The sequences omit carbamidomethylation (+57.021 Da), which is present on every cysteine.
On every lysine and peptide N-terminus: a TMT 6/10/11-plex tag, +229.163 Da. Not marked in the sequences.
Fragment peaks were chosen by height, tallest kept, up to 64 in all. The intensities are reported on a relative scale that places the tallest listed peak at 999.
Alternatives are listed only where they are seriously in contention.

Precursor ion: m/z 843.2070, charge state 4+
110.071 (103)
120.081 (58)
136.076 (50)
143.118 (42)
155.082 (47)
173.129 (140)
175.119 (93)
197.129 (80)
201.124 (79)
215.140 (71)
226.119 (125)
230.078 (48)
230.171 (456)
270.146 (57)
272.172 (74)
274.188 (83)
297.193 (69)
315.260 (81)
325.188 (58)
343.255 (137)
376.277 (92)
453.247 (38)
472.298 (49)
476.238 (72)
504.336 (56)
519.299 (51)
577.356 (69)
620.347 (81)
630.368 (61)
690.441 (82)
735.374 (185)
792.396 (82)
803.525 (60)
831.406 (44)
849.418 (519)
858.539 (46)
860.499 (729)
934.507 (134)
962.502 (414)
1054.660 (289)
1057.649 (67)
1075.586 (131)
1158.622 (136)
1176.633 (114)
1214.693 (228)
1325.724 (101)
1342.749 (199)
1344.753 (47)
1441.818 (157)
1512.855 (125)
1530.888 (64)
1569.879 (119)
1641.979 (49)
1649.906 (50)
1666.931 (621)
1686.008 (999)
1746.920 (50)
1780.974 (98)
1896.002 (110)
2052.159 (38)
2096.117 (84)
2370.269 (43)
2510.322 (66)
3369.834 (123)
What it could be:
* TSTTNGGILTVSIDNPGAVQCPVTQKPR (confidence 0.99)
PTMs: only the fixed ones
Elemental formula: C138[13C]8H247N39[15N]2O47S
Monoisotopic mass: 3368.8128 Da
Error: -4.1 ppm
Bonds covered: 15 of 27
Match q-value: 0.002
Protein match: UAP56-interacting factor (FYTTD1, Q96QD9)
Position in protein: 222-249
Protein's organism: Homo sapiens
Fragment annotation: 175.119 (y(1)+ +R); 272.172 (y(2)+ +P); 858.539 (y(5)+ +TQK); 1054.660 (y(7)+ +PV); 1214.693 (y(8)+ +C); 1342.749 (y(9)+ +Q); 1441.818 (y(10)+ +V); 1512.855 (y(11)+ +A); 1569.879 (y(12)+ +G); 1666.931 (y(13)+ +P); 1780.974 (y(14)+ +N); 1896.002 (y(15)+ +D); 2096.117 (y(17)+ +SI); 519.299 (b(3)+ +TST); 620.347 (b(4)+ +T); 1325.724 (y(9)-NH3+); 1649.906 (y(13)-NH3+); 831.406 (b(7)-NH3+); 1158.622 (b(10)-NH3+); 3369.834 (precursor+); 226.119 (internal PGA); 325.188 (internal PGAV); 453.247 (internal PGAVQ); 230.171 (cleaved tag)

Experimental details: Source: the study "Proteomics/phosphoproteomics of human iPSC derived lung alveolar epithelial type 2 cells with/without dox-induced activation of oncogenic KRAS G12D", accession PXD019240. Species of origin: Homo sapiens. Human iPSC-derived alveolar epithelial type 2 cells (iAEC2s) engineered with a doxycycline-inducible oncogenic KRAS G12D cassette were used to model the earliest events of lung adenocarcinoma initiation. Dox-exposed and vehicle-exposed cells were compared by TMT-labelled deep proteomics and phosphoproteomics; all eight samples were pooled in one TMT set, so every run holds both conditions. The sample: strain: iPSC line with NKX2-1 GFP and SFTPC tdTomato reporters; material: iPSC-derived alveolar epithelial type 2 cells; genotype: doxycycline-inducible KRAS G12D in AAVS1; extract: whole proteome; tmt mix: doxycycline vs vehicle. Cleavage enzyme: trypsin. Instrument of acquisition: Q Exactive HF-X. These are deconvoluted peaks, so an ion of higher charge, the precursor included, can appear at its 1+ m/z.